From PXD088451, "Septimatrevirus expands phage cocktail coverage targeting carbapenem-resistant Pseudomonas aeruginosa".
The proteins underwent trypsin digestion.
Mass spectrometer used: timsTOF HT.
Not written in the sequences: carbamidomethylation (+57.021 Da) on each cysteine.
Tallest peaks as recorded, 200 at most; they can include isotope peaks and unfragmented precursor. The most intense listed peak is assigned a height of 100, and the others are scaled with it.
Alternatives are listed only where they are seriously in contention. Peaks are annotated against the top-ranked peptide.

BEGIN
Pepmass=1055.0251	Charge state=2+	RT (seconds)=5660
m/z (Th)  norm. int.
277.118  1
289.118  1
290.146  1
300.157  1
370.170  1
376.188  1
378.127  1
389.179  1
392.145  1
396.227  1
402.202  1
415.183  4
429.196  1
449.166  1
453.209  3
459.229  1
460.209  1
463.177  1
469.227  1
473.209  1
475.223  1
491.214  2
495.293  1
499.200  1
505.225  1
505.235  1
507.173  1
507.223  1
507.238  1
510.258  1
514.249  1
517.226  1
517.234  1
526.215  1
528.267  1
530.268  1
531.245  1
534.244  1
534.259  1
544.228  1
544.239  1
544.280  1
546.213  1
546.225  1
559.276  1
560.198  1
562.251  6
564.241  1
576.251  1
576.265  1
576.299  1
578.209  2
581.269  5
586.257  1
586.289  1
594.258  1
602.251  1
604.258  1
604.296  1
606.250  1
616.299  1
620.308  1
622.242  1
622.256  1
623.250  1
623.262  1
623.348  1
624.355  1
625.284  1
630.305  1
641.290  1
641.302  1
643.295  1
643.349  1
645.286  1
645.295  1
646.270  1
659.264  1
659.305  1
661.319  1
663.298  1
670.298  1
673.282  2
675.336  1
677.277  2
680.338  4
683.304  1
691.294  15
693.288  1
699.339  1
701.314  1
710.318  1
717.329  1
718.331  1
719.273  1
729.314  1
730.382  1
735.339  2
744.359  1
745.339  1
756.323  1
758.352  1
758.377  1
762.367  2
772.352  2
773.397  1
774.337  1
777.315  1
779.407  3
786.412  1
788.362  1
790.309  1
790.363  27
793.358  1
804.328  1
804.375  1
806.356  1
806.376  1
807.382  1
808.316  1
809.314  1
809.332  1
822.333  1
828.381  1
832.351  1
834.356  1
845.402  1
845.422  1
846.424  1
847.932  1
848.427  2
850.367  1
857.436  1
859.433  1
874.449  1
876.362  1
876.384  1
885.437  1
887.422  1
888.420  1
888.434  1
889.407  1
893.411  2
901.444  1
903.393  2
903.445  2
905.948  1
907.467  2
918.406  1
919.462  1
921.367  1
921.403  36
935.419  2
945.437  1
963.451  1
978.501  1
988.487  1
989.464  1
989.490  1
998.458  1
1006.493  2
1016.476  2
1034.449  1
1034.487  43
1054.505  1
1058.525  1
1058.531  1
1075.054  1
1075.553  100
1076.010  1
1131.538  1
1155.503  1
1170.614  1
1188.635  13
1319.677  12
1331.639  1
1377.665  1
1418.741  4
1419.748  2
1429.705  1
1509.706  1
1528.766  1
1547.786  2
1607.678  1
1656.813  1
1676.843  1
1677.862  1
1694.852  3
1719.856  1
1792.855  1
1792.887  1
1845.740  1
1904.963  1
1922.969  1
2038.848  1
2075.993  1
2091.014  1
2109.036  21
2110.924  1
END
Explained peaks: 277.118 (int(FE)) | 290.146 (y2) | 300.157 (b3) | 376.188 (int(LDF)) | 392.145 (int(DFE)) | 396.227 (int(PAQV)) | 415.183 (b4) | 453.209 (y3) | 491.214 (int(DFEV)) | 495.293 (int(PAQVV)) | 534.259 (a5) | 544.239 (b5-H2O) | 562.251 (b5) | 564.241 (y4-NH3) | 581.269 (y4) | 623.348 (int(PAQVVQ)) | 663.298 (a6) | 673.282 (b6-H2O) | 680.338 (y5) | 691.294 (b6) | 762.367 (a7) | 772.352 (b7-H2O) | 779.407 (y6) | 790.363 (b7) | 847.932 (y14++) | 848.427 (y14++ isotope) | 893.411 (a8) | 903.393 (b8-H2O) | 907.467 (y7) | 921.403 (b8) | 978.501 (y8) | 1006.493 (a9) | 1016.476 (b9-H2O) | 1034.487 (b9) | 1058.525 (y9-NH3) | 1075.553 (y9) | 1131.538 (b10) | 1188.635 (y10) | 1319.677 (y11) | 1418.741 (y12) | 1419.748 (y12 isotope) | 1429.705 (b13) | 1528.766 (b14) | 1547.786 (y13) | 1676.843 (y14-H2O) | 1694.852 (y14) | 1792.855 (y15-NH3) | 1904.963 (y16-H2O) | 1922.969 (y16) | 2109.036 (prec)
First choice: DALDFEVMIPAQVVQYDR [99%]
Molecular formula: C94H145N23O30S
Monoisotopic mass: 2108.0248 Da
Intensity explained: 85%
Cleavages seen: 15 of 17
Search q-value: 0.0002
Source protein: Baseplate (A0A6M4B767)
Protein positions: 28-45
Order not fixed by the main ion series: D1-A2, D17-R18